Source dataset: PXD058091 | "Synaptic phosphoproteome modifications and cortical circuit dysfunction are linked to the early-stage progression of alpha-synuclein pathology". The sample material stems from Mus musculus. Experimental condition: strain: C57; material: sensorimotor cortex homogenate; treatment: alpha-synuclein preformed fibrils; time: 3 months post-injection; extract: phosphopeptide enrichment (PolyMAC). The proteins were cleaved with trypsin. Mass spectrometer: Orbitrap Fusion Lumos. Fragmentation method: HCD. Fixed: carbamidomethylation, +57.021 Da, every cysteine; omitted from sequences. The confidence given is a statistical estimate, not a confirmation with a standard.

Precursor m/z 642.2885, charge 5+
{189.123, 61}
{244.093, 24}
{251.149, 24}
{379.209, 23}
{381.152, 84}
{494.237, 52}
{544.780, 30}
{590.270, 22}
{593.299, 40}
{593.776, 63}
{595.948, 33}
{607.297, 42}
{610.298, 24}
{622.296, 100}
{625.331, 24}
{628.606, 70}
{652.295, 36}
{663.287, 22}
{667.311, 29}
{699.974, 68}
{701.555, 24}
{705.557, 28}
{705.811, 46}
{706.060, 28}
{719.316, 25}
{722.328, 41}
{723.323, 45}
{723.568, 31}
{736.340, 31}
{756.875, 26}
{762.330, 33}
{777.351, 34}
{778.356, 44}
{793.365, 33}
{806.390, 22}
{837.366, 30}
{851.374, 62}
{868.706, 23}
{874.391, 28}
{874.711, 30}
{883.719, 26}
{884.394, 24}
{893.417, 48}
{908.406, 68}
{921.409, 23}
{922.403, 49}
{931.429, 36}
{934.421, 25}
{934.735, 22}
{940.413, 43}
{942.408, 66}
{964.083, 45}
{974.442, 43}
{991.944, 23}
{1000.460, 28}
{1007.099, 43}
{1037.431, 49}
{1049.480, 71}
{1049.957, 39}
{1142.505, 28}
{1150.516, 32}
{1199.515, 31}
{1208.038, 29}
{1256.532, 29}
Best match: DQHLQPSKDHRTS(+79.97)ASDVDADNNHLGAEVA 45%; alternatively DQHLQPSKDHRT(+79.97)SASDVDADNNHLGAEVA 25%; alternatively DQHLQPS(+79.97)KDHRTSASDVDADNNHLGAEVA 20%; alternatively DQHLQPSKDHRTSAS(+79.97)DVDADNNHLGAEVA 5%
These differ only in where the modification sits.
Taxon: Mus musculus
Assigned peaks for the first candidate:
{189.123, 61} (y2)
{244.093, 24} (b2)
{251.149, 24} (int HL)
{379.209, 23} (int QHL)
{381.152, 84} (b3)
{494.237, 52} (b4)
{544.780, 30} (?)
{590.270, 22} (b15³⁺)
{593.299, 40} (?)
{593.776, 63} (b10²⁺)
{595.948, 33} (?)
{607.297, 42} (?)
{610.298, 24} (?)
{622.296, 100} (b5)
{625.331, 24} (?)
{628.606, 70} (b16³⁺)
{652.295, 36} (?)
{663.287, 22} (?)
{667.311, 29} (?)
{699.974, 68} (b18³⁺)
{701.555, 24} (?)
{705.557, 28} (?)
{705.811, 46} (?)
{706.060, 28} (?)
{719.316, 25} (?)
{722.328, 41} (?)
{723.323, 45} (?)
{723.568, 31} (?)
{736.340, 31} (?)
{756.875, 26} (b13-H3PO4²⁺)
{762.330, 33} (?)
{777.351, 34} (?)
{778.356, 44} (?)
{793.365, 33} (?)
{806.390, 22} (b7)
{837.366, 30} (?)
{851.374, 62} (?)
{868.706, 23} (?)
{874.391, 28} (?)
{874.711, 30} (?)
{883.719, 26} (b23³⁺)
{884.394, 24} (y18-H3PO4²⁺)
{893.417, 48} (b16-H3PO4²⁺)
{908.406, 68} (?)
{921.409, 23} (b24³⁺)
{922.403, 49} (?)
{931.429, 36} (?)
{934.421, 25} (?)
{934.735, 22} (?)
{940.413, 43} (b25³⁺)
{942.408, 66} (b16²⁺)
{964.083, 45} (b26³⁺)
{974.442, 43} (?)
{991.944, 23} (b17²⁺)
{1000.460, 28} (b18-H3PO4²⁺)
{1007.099, 43} (b27³⁺)
{1037.431, 49} (?)
{1049.480, 71} (?)
{1049.957, 39} (?)
{1142.505, 28} (b20²⁺)
{1150.516, 32} (b21-H3PO4²⁺)
{1199.515, 31} (b21²⁺)
{1208.038, 29} (?)
{1256.532, 29} (b22²⁺)